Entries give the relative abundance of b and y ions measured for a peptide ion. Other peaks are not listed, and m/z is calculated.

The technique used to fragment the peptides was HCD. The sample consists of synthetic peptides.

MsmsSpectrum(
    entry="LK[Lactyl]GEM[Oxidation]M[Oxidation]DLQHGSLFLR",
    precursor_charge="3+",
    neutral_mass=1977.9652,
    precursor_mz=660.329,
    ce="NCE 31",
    mass_to_charge=[175.119, 288.203, 314.207, 415.238, 435.271, 479.267, 535.809, 548.355, 593.322, 635.388, 666.840, 692.409, 716.316, 740.358, 804.879, 829.468, 833.390, 909.369, 933.448, 957.526, 1070.611, 1665.772],
    ab=[909, 207, 522, 632, 87, 19, 39, 5, 22, 100, 69, 352, 9, 111, 14, 272, 999, 61, 107, 95, 46, 7],
    label=["y1", "y2", "b2", "y7++", "y3", "y8++", "y9++", "y4", "y10++", "y5", "y11++", "y6", "b12++", "y12++", "y13++", "y7", "y14++", "b7", "y15++", "y8", "y9", "y14"]
)

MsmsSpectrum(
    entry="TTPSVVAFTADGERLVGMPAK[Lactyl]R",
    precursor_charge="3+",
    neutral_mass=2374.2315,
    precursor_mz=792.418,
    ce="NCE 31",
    mass_to_charge=[175.119, 203.103, 300.155, 375.235, 387.187, 472.273, 550.324, 585.324, 643.356, 700.869, 731.387, 736.388, 786.912, 830.455, 851.444, 860.446, 895.965, 943.539, 945.499, 995.033, 1038.549, 1087.075, 1147.563, 1471.769, 1545.791],
    ab=[999, 446, 8, 28, 235, 74, 19, 137, 546, 16, 114, 169, 412, 43, 56, 418, 965, 12, 749, 270, 289, 659, 32, 24, 11],
    label=["y1", "b2", "b3", "y2", "b4", "y8++", "y9++", "b6", "y11++", "y12++", "y6", "y13++", "y14++", "y7", "b17++", "y15++", "y16++", "y8", "y17++", "y18++", "y19++", "y20++", "b12", "y13", "b15"]
)

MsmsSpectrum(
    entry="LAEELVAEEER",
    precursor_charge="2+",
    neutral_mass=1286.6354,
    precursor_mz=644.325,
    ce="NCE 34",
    mass_to_charge=[175.119, 185.128, 304.162, 314.171, 443.214, 562.247, 633.284, 732.352, 845.436, 974.479, 1103.521, 1174.559],
    ab=[999, 216, 113, 68, 110, 52, 370, 412, 202, 188, 118, 113],
    label=["y1", "b2", "y2", "b3", "b4", "y4", "y5", "y6", "y7", "y8", "y9", "y10"]
)

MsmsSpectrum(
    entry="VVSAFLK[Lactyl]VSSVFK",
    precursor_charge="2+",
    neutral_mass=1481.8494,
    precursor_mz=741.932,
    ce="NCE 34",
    mass_to_charge=[147.113, 199.144, 286.176, 294.181, 357.213, 393.250, 480.282, 490.295, 504.282, 567.314, 666.382, 817.482, 866.498, 979.582, 1126.651, 1197.688, 1284.720, 1383.788],
    ab=[277, 678, 191, 466, 105, 107, 314, 104, 56, 618, 695, 49, 924, 737, 579, 198, 999, 64],
    label=["y1", "b2", "b3", "y2", "b4", "y3", "y4", "y8++", "b5", "y5", "y6", "b7", "y7", "y8", "y9", "y10", "y11", "y12"]
)

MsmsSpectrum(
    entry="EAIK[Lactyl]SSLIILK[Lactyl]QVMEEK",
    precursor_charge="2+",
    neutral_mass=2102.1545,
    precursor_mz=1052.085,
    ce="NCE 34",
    mass_to_charge=[147.113, 201.087, 276.155, 314.171, 405.198, 514.287, 536.238, 601.319, 635.307, 688.351, 763.365, 801.435, 914.510, 914.519, 963.482, 1027.603, 1076.566, 1189.650, 1302.734, 1415.818, 1502.850, 1589.882, 1789.998],
    ab=[133, 600, 201, 195, 185, 247, 543, 79, 407, 112, 454, 161, 164, 164, 766, 99, 852, 999, 741, 233, 410, 690, 159],
    label=["y1", "b2", "y2", "b3", "y3", "b4", "y4", "b5", "y5", "b6", "y6", "b7", "b15++", "b8", "y7", "b9", "y8", "y9", "y10", "y11", "y12", "y13", "y14"]
)

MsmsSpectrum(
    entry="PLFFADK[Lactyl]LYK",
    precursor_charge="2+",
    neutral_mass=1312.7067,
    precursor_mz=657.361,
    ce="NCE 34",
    mass_to_charge=[147.113, 211.144, 310.176, 358.213, 423.260, 505.281, 576.318, 623.376, 691.345, 738.403, 809.440, 891.461, 956.509, 1103.577, 1216.661],
    ab=[130, 840, 186, 205, 141, 43, 22, 239, 44, 189, 399, 31, 564, 999, 304],
    label=["y1", "b2", "y2", "b3", "y3", "b4", "b5", "y4", "b6", "y5", "y6", "b7", "y7", "y8", "y9"]
)

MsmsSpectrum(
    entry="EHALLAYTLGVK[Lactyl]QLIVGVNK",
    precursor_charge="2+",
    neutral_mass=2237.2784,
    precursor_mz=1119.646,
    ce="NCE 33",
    mass_to_charge=[147.113, 261.156, 267.109, 338.146, 360.224, 417.246, 451.230, 516.314, 564.314, 629.398, 635.351, 742.482, 798.414, 805.451, 870.541, 899.462, 1012.546, 1046.594, 1069.568, 1070.657, 1168.636, 1226.747, 1339.831, 1368.752, 1440.878, 1603.942, 1674.979, 1788.063],
    ab=[62, 222, 608, 999, 41, 309, 437, 214, 330, 143, 297, 85, 104, 36, 56, 54, 46, 49, 78, 108, 58, 157, 66, 43, 83, 118, 94, 39],
    label=["y1", "y2", "b2", "b3", "y3", "y4", "b4", "y5", "b5", "y6", "b6", "y7", "b7", "b14++", "y8", "b8", "b9", "b19++", "b10", "y9", "b11", "y11", "y12", "b12", "y13", "y14", "y15", "y16"]
)

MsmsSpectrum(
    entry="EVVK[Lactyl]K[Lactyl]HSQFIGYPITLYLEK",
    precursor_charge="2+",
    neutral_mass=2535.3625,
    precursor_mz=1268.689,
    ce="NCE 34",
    mass_to_charge=[147.113, 229.118, 276.155, 389.239, 528.303, 552.303, 665.387, 699.375, 728.419, 766.435, 865.478, 952.510, 976.571, 1080.568, 1196.656, 1227.637, 1309.740, 1340.721, 1397.742, 1560.806, 1671.899],
    ab=[450, 330, 436, 342, 316, 777, 357, 152, 244, 406, 235, 300, 999, 301, 588, 598, 241, 548, 470, 804, 209],
    label=["y1", "b2", "y2", "y3", "b4", "y4", "y5", "b11++", "b5", "y6", "b6", "b7", "y8", "b8", "y10", "b9", "y11", "b10", "b11", "b12", "y14"]
)

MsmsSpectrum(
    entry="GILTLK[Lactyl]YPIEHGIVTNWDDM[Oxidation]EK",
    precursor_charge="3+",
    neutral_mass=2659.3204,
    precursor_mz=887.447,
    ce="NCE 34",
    mass_to_charge=[147.113, 171.113, 276.155, 284.197, 385.245, 423.191, 498.329, 538.218, 653.245, 730.827, 795.349, 839.324, 900.417, 953.367, 981.949, 1054.415, 1082.007, 1138.549, 1153.483, 1189.073, 1323.589, 1460.647, 1589.690, 1799.827],
    ab=[218, 999, 184, 538, 450, 396, 67, 390, 292, 225, 106, 209, 971, 234, 530, 446, 232, 102, 362, 161, 495, 380, 146, 193],
    label=["y1", "b2", "y2", "b3", "b4", "y3", "b5", "y4", "y5", "y12++", "y13++", "y6", "y15++", "y7", "y16++", "y8", "y17++", "y18++", "y9", "y19++", "y11", "y12", "y13", "y15"]
)

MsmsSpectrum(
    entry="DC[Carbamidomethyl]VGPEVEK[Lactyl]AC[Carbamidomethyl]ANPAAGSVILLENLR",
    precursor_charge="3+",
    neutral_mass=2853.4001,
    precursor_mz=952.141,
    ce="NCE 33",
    mass_to_charge=[175.119, 288.203, 402.246, 432.155, 531.289, 644.373, 676.898, 757.457, 870.541, 969.609, 1056.641, 1113.663, 1184.700, 1255.737, 1352.790, 1466.833, 1502.625, 1537.870],
    ab=[132, 52, 199, 132, 298, 380, 77, 507, 893, 268, 224, 999, 758, 176, 797, 91, 52, 23],
    label=["y1", "y2", "y3", "b4", "y4", "y5", "y13++", "y6", "y7", "y8", "y9", "y10", "y11", "y12", "y13", "y14", "b13", "y15"]
)

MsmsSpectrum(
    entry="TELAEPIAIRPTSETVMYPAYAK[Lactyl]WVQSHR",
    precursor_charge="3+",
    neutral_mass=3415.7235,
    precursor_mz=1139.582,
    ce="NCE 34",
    mass_to_charge=[175.119, 231.098, 312.178, 344.182, 399.210, 415.219, 527.268, 542.288, 544.261, 626.337, 690.380, 707.865, 789.397, 812.416, 1012.532, 1083.569, 1246.633, 1317.670, 1414.723, 1437.242, 1501.763, 1508.796, 1537.282, 1577.786, 1708.826, 1839.952],
    ab=[216, 606, 54, 305, 110, 131, 132, 48, 90, 131, 33, 128, 56, 291, 263, 250, 164, 102, 999, 486, 74, 38, 117, 141, 89, 64],
    label=["y1", "b2", "y2", "b3", "y3", "b4", "y4", "y8++", "b5", "y5", "b13++", "y11++", "y12++", "y6", "y7", "y8", "y9", "y10", "y11", "y24++", "y25++", "b14", "y26++", "y12", "y13", "b17"]
)

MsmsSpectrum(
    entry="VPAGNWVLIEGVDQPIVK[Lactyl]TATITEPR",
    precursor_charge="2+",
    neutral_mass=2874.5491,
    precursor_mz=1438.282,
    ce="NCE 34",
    mass_to_charge=[175.119, 272.172, 325.187, 502.262, 615.346, 625.309, 716.394, 724.378, 837.462, 888.479, 1088.595, 1187.654, 1187.663, 1397.800, 1525.858, 1796.975, 1926.018],
    ab=[692, 999, 179, 165, 185, 623, 187, 358, 223, 317, 450, 194, 194, 334, 190, 217, 328],
    label=["y1", "y2", "b4", "y4", "y5", "b6", "y6", "b7", "b8", "y8", "y9", "b22++", "y10", "y12", "y13", "y16", "y17"]
)

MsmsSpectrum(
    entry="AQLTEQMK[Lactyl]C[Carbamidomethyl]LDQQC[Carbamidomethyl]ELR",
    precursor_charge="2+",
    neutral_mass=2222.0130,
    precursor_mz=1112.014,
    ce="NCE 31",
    mass_to_charge=[175.119, 200.103, 288.203, 313.187, 414.235, 417.246, 543.277, 671.336, 695.821, 711.329, 802.376, 905.400, 955.924, 1002.492, 1935.824],
    ab=[498, 999, 167, 172, 213, 138, 187, 52, 12, 194, 206, 7, 12, 90, 13],
    label=["y1", "b2", "y2", "b3", "b4", "y3", "b5", "b6", "b11++", "y10++", "b7", "y13++", "y14++", "b8", "b15"]
)